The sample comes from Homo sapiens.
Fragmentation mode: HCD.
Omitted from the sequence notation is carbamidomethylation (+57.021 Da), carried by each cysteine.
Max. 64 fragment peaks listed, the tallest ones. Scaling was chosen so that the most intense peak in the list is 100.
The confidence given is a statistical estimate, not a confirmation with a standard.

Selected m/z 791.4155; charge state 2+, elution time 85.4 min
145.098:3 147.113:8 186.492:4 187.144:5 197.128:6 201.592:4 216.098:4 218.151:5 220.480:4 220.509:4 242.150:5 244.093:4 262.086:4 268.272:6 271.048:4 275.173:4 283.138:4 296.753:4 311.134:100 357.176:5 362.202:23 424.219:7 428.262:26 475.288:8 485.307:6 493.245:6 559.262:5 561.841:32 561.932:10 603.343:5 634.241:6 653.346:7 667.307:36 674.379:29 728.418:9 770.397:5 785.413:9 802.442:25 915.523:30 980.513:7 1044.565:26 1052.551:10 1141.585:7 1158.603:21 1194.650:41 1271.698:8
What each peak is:
y1 +K 147.113
y2 +Q 275.173
y3 +S 362.202
y4 +L 475.288
y5 +Q 603.343
y6 +A 674.379
y7 +Q 802.442
y8 +L 915.523
y9 +E 1044.565
y10 +N 1158.603
y11 +L 1271.698
b3 +(pyro)-QAQ 311.134
b4 +L 424.219
b6 +NE 667.307
y7-NH3 785.413
y10-NH3 1141.585
a3 283.138
internal SQ 216.098
internal QL 242.150
internal NE 244.093
internal LNE 357.176
Candidate sequences:
1. (pyro)-QAQLNELQAQLSQK (very high, 99%)
Molecular formula: C67H112N20O24; Calculated mass: 1580.8158 Da; Mass error: +0.4 ppm; Backbone bonds with an ion: 11 of 13; Protein match: Nuclear mitotic apparatus protein 1 (NUMA1, Q14980); Residues: 1590-1603; Taxon: Homo sapiens; Order taken from the database: Q1-Q3